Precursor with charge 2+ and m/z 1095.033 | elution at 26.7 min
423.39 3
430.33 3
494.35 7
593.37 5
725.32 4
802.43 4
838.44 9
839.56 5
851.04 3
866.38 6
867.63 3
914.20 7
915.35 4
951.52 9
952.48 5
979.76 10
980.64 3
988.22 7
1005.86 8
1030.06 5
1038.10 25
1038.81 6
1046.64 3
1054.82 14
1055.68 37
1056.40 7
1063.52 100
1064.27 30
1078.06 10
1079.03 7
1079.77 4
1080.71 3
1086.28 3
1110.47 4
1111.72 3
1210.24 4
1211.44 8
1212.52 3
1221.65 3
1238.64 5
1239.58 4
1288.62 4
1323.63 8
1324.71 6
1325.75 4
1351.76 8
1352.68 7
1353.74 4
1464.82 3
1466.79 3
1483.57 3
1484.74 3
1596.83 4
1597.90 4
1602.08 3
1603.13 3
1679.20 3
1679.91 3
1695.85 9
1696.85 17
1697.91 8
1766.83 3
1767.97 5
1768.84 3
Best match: DVMQNHLLQMLC(cam)LVAM(ox)EK (0.99)
Modifications: carbamidomethylation on C12 and oxidation on M16
Molecular formula: C92H157N25O28S4
Intensity explained: 29%
Protein match: Glucose-6-phosphate 1-dehydrogenase (G6PD, P11413)
Residues: 258-275
Organism: Homo sapiens
Measured neutral mass: 2188.051 Da
What each peak is: 423.39 y3 +M(ox)EK, 494.35 y4 +A, 593.37 y5 +V, 866.38 y7 +C(cam)L, 979.76 y8 +L, 1110.47 y9 +M, 1238.64 y10 +Q, 1351.76 y11 +L, 1464.82 y12 +L, 988.22 y16²⁺, 725.32 b6, 838.44 b7 +L, 951.52 b8 +L, 1323.63 b11 +QML, 1483.57 b12 +C(cam), 1596.83 b13 +L, 1695.85 b14 +V, 1766.83 b15 +A, 1221.65 y10-NH3, 1466.79 b12-NH3, 839.56 b7 isotope, 952.48 b8 isotope, 980.64 y8 isotope, 1239.58 y10 isotope, 1324.71 b11 isotope, 1352.68 y11 isotope, 1597.90 b13 isotope

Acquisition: The origin of the sample is Homo sapiens. Sample conditions: strain: HEK293T; material: Flag-immunopurified G6PD from cells; genotype: G6PD site-specific acetyl-lysine K432; extract: in-gel trypsin digest of G6PD band. Digestion: trypsin. The mass spectrometer used was LTQ Orbitrap, with CID as the fragmentation method. Fragment masses are of low resolution, good to about 0.5 m/z.